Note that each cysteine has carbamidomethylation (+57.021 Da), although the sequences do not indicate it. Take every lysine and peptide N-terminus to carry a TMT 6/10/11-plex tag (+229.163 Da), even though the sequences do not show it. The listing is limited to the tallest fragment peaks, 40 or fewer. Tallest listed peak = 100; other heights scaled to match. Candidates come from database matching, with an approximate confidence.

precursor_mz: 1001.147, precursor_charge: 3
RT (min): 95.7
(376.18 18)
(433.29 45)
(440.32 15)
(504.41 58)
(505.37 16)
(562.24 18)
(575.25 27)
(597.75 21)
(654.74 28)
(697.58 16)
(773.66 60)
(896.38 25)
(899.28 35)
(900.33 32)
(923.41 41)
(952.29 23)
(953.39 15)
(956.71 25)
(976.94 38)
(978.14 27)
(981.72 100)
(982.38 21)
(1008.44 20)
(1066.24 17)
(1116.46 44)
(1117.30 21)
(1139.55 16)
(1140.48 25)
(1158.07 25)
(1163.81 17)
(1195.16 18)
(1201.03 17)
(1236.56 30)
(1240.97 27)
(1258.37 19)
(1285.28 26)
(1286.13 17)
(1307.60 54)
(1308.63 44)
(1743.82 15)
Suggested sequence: PIGPDDAIDALSSDFTCGS[Phospho]PTAAGK, 85%
PTMs: phosphorylation on S19; Formula: C120[13C]8H204N29[15N]2O47PS; Theoretical neutral mass: 3000.4193 Da; Share of listed intensity explained: 48%; Protein's organism: Homo sapiens
Annotation:
773.66	y6
504.41	y3
1307.60	b11 or y11-98
433.29	y2
923.41	b16^2+
1236.56	b23-98^2+
575.25	y4
1285.28	b23^2+
1140.48	y9-17
1008.44	b8
1258.37	y10
376.18	y1
562.24	b9^2+
1163.81	b20^2+
1201.03	b22-98^2+
1066.24	b19-98^2+
505.37	y3 13C
1139.55	y9-18
440.32	b2
1743.82	b15

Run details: The sample analysed here came from Homo sapiens. Recorded for this sample: strain: HEK293T; material: cells; extract: phosphopeptide enrichment (Fe-NTA); fraction: 6. Protein digestion was performed with trypsin. Instrument = Orbitrap Fusion Lumos; fragmentation = CID. Fragment masses are of low resolution, good to about 0.5 m/z.